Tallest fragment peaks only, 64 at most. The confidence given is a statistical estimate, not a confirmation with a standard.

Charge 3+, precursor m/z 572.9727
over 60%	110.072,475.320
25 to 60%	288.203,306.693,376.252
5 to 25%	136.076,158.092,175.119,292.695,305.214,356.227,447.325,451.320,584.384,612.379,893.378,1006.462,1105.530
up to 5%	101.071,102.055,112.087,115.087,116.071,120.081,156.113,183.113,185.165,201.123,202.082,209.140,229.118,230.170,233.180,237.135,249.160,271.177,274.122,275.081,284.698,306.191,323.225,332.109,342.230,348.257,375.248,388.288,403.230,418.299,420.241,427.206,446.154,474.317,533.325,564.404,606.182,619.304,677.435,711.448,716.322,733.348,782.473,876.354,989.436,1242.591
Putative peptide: [TMTpro]-AVHVLC[Carbamidomethyl]NSEDIR (prob. 0.99)
Modified residues: a TMTpro tag on the N-terminus and carbamidomethylation on C6; Elemental formula: C66[13C]7H122N20[15N]2O23S; Error: +0.8 ppm; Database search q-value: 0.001; From protein: Filamin-A (FLNA, P21333); Location: 644-655; Protein's organism: Homo sapiens; Precursor neutral mass: 1715.896 Da; Residues whose order the peaks leave open: S8-E9
Fragment assignments:
175.119: y1
288.203: y2
403.230: y3
619.304: y5
733.348: y6
893.378: y7
1006.462: y8
1105.530: y9
1242.591: y10
376.252: b1
475.320: b2
612.379: b3
306.693: b3²⁺
711.448: b4
356.227: b4²⁺
158.092: y1-NH3
271.177: y2-NH3
716.322: y6-NH3
876.354: y7-NH3
989.436: y8-NH3
348.257: a1
447.325: a2
584.384: a3
201.123: DI-CO internal
202.082: NS internal
209.140: VH-CO internal
229.118: DI internal
237.135: VH internal
274.122: LC[Carbamidomethyl] internal
275.081: C[Carbamidomethyl]N internal
332.109: SED internal
446.154: NSED internal
102.055: imm E
110.072: imm H
112.087: imm R-NH3
305.214: intact tag

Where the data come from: Species sampled: Homo sapiens. Experimental condition: strain: PC3; fraction: 8. Digested with trypsin. Mass spectrometer Q Exactive, fragmentation HCD.